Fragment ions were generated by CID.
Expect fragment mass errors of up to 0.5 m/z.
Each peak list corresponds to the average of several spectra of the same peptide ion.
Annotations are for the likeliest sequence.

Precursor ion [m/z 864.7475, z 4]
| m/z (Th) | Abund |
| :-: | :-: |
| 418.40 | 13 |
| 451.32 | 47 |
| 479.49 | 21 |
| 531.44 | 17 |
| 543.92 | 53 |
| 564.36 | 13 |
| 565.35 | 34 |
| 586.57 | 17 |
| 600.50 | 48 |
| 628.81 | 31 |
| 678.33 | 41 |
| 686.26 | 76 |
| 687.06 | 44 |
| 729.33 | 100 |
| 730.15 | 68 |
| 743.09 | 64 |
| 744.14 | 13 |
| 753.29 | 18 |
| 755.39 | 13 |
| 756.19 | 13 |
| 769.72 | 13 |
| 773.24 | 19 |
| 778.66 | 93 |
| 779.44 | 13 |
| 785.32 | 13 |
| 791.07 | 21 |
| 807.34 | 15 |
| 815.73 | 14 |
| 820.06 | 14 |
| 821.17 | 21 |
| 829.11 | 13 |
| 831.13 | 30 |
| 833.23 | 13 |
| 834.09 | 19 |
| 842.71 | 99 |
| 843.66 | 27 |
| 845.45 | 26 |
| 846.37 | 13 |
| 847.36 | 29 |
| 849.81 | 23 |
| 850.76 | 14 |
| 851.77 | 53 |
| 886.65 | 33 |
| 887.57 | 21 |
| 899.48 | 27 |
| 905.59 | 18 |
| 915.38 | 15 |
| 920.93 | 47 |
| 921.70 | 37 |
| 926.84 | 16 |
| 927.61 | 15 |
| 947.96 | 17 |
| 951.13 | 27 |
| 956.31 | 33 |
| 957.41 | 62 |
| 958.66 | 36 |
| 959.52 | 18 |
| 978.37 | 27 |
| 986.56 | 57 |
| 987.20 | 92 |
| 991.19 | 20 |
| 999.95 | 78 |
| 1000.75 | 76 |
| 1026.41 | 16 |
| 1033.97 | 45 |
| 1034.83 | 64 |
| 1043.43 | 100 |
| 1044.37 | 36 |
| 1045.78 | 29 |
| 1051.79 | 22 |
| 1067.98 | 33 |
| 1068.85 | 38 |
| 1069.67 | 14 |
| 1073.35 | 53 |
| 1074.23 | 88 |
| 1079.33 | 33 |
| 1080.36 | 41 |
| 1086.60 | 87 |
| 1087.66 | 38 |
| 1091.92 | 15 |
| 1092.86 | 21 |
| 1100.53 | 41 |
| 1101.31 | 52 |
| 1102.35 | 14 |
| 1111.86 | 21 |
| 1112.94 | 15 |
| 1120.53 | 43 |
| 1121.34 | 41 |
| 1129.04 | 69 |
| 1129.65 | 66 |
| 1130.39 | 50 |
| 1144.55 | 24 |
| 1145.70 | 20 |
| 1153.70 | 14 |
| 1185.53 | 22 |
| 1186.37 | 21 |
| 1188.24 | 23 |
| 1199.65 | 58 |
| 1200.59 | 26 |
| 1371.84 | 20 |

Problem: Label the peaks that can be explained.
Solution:
b1: 418.40
y1: 451.32
b2: 531.44
y2: 565.35
y3: 678.33
b4-H2O: 755.39
y13(2+): 842.71
y14(2+): 899.48
y5: 905.59
b15(2+): 951.13
y15(2+): 956.31
b6: 957.41
b16(2+): 986.56
y16(2+): 999.95
y17(2+) or b17(2+): 1043.43
b7: 1086.60
b7+i: 1087.66
y18(2+): 1100.53
y19(2+): 1129.04
y20(2+): 1185.53
b8: 1199.65
b8+i: 1200.59
y10: 1371.84

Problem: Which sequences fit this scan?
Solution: [iTRAQ8plex]-LLNQLAEIGNSSDLQALPQGLANLLNK[iTRAQ8plex]
Probability correct: 0.99

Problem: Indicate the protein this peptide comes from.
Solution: Acetyl-CoA carboxylase 1 (ACC1, Q38970), residues 2210 to 2236 (other genes whose proteins hold it: 1).